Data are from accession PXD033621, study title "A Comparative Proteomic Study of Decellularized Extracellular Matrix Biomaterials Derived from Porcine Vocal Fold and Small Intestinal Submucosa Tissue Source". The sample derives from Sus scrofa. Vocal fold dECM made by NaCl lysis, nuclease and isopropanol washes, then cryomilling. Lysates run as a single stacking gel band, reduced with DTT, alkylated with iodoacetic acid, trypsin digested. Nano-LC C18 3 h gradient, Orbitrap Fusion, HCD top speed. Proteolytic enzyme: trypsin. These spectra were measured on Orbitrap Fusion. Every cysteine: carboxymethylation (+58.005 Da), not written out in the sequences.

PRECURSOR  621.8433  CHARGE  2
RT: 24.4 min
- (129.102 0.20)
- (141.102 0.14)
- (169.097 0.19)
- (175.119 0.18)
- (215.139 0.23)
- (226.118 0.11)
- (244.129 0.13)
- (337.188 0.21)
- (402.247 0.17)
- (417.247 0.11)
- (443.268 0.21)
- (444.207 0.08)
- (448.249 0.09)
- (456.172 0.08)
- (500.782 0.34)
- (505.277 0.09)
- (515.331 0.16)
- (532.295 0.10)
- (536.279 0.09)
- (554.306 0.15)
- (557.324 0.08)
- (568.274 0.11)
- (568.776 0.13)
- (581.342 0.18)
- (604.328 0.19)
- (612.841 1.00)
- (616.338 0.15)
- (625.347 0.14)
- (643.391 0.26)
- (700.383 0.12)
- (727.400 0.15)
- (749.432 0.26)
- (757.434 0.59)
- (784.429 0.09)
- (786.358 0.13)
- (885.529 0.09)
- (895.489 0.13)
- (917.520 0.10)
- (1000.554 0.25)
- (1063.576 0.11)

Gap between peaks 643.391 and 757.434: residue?
The peaks are 114.043 apart, matching asparagine (N) with residue mass 114.043.

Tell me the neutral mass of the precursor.
Neutral mass: 1241.672 Da; formula: (m/z − 1.00728) × 2.

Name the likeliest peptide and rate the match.
  EIDKNQINIR: very high, 99%

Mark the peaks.
175.119: y1 +R
402.247: y3 +NI
515.331: y4 +I
643.391: y5 +Q
757.434: y6 +N
885.529: y7 +K
443.268: y7^2+
1000.554: y8 +D
500.782: y8^2+
557.324: y9^2+ +I
215.139: a2
612.841: precursor-H2O^2+
244.129: DK internal
Probable second peptide in the scan: KPAAAAAPAPAPAPAPAPAPAPPKEEK, charge 4, m/z 621.85; its peaks: b7 581.342, y6 727.400, b9 749.432, y8 895.489, b11 917.520, y10 1063.576